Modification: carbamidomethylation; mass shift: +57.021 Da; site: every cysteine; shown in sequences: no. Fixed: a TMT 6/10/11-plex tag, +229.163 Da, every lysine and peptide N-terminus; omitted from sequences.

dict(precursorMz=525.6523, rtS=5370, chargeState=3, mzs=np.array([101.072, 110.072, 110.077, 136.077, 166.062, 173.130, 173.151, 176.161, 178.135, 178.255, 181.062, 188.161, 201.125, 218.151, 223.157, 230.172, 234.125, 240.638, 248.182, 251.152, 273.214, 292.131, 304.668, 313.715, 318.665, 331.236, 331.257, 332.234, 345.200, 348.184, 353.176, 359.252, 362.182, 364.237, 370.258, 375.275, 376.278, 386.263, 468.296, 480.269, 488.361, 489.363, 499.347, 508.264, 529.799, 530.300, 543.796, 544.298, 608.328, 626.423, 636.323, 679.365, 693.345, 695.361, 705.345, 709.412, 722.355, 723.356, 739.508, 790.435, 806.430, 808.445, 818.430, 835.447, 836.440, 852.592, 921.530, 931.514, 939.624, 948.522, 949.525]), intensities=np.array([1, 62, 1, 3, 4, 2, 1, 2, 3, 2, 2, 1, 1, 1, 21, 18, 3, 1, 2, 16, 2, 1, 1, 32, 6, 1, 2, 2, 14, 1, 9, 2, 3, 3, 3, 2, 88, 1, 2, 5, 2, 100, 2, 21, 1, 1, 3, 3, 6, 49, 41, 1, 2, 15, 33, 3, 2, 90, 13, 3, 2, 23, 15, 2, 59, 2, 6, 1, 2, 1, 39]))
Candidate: DYQSLLHIK
Chance of being right: 99%
Alternatives: none in contention
PTMs: only the fixed ones | Formula: C67[13C]8H121N15[15N]2O19 | Precursor error: +7.4 ppm | Cleavages seen: 8 of 8 | Protein: Adenine DNA glycosylase (Dhaf_4428, B8FVN1) | Species: Desulfitobacterium hafniense
Assigned peaks: 489.363 y2; 723.356 b4; 376.278 y1; 110.072 imm H; 836.440 b5; 626.423 y3; 636.323 b3; 949.525 b6; 705.345 b4-H2O; 313.715 y3²⁺; 808.445 a5; 508.264 b2; 223.157 int LH-CO; 230.172 whole tag; 251.152 int LH; 818.430 b5-H2O; 695.361 a4; 345.200 b1; 739.508 y4; 608.328 a3; 921.530 a6; 480.269 a2; 544.298 b7²⁺ isotope; 543.796 b7²⁺; 136.077 imm Y; 364.237 int LLH; 370.258 y4²⁺; 173.130 int SL-CO; 939.624 y6; 359.252 y1-NH3; 852.592 y5; 292.131 int YQ; 101.072 imm Q; 201.125 int SL; 931.514 b6-H2O

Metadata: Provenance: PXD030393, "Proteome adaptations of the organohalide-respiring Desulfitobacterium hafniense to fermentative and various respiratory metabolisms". Sample source (organism): Desulfitobacterium hafniense DCB-2. Experimental condition: strain: DCB-2; material: cells; extract: OFF-Gel peptide fraction; fraction: 09. Digestion of the proteins employed trypsin. Acquisition: HCD on Orbitrap Fusion Lumos.